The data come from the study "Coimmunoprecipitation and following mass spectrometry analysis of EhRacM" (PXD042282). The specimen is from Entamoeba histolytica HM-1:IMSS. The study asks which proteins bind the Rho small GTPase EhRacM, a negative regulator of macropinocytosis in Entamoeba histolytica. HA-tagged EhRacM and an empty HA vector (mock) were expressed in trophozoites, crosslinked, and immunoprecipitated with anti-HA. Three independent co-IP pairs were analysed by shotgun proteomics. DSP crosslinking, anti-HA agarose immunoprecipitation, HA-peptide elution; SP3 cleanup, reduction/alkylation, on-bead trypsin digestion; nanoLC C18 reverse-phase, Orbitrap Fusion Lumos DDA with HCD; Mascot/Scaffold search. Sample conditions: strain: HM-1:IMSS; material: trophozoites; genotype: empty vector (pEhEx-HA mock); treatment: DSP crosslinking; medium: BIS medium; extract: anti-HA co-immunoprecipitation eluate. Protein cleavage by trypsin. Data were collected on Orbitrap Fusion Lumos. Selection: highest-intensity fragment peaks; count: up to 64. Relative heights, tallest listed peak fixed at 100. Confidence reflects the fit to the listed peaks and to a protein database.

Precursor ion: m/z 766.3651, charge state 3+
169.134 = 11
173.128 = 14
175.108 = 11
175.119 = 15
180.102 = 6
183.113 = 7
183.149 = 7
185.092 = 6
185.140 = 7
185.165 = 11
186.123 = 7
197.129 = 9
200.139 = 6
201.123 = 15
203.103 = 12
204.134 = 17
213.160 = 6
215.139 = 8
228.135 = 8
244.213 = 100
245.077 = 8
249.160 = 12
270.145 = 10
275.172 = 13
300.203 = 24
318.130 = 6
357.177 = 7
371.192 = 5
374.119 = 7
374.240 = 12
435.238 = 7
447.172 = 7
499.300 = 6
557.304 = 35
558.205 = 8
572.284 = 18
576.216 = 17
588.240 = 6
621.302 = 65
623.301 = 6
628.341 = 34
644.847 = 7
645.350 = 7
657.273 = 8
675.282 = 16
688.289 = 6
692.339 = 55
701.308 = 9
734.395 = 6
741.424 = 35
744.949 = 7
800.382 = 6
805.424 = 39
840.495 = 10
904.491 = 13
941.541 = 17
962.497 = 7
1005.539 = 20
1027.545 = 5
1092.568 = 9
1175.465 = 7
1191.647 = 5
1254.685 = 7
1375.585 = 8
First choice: TTDEEVGDGTTSVTVLAGELM[Oxidation]R
Conf.: 99%
Other candidates: none close
Modifications: oxidation on M21 | Formula: C93H157N25O40S | Calculated monoisotopic mass: 2296.0740 Da | Precursor error: -0.2 ppm | Cleavages seen: 13 of 21 | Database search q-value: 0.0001 | Species: Entamoeba histolytica | Measured neutral mass: 2296.073 Da
Peaks accounted for: 175.119 y1, 435.238 y3, 621.302 y5, 692.339 y6, 805.424 y7, 904.491 y8, 1005.539 y9, 1191.647 y11, 203.103 b2, 318.130 b3, 447.172 b4, 576.216 b5, 675.282 b6, 557.304 y5-CH4SO, 628.341 y6-CH4SO, 741.424 y7-CH4SO, 840.495 y8-CH4SO, 941.541 y9-CH4SO, 185.092 b2-H2O, 558.205 b5-H2O, 657.273 b6-H2O, 1175.465 b12-H2O, 1375.585 b14-H2O, 175.108 a2, 371.192 internal LAGE, 374.119 internal DEE